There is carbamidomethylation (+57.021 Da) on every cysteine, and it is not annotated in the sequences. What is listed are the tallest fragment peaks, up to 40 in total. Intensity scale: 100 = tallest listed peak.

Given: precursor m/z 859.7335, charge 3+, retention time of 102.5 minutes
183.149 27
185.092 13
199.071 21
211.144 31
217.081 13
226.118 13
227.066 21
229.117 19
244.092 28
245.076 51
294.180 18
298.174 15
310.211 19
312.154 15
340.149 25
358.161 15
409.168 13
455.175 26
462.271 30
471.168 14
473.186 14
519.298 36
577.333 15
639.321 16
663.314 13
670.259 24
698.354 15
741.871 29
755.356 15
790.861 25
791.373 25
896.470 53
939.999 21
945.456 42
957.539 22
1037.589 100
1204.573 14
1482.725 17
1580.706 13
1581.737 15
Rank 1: EDLDQSPLVSSSDS[Phospho]PPRPQPAFK
P(correct): 65%
Lower-ranked matches: EDLDQSPLVSSS[Phospho]DSPPRPQPAFK 20%; EDLDQSPLVSS[Phospho]SDSPPRPQPAFK 10%
The fragments leave the site open.
Protein: Reticulon (RTN4, F6UZQ6)
Position in protein: 2-24
Organism: Macaca mulatta
Measured neutral mass: 2576.179 Da
Annotated peaks for the first candidate: 183.149 internal PL-CO; 185.092 internal SP; 211.144 internal PL; 217.081 a2; 226.118 internal PQ; 227.066 b2-H2O; 229.117 internal DL; 244.092 internal DQ; 245.076 b2; 294.180 y2; 298.174 internal SPL; 310.211 internal PLV; 340.149 b3-H2O; 358.161 b3; 455.175 b4-H2O; 462.271 y4; 473.186 b4; 519.298 y9^2; 670.259 b6-H2O; 698.354 y13-H3PO4^2; 741.871 y14-H3PO4^2; 790.861 y14^2; 896.470 y17-H3PO4^2; 939.999 y18-H3PO4^2; 945.456 y17^2; 1037.589 y9; 1204.573 y10; 1482.725 y14-H3PO4; 1580.706 y14

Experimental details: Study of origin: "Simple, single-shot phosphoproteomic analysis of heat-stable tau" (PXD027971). Species in the dataset: Macaca mulatta and Rattus norvegicus. Sample conditions: material: dorsolateral prefrontal cortex; time: 19.5 years of age; age group: aged, low tau phosphorylation; extract: heat-stable fraction, TiO2 phosphopeptide enrichment. Protein digestion was performed with trypsin. These spectra were measured on Q Exactive.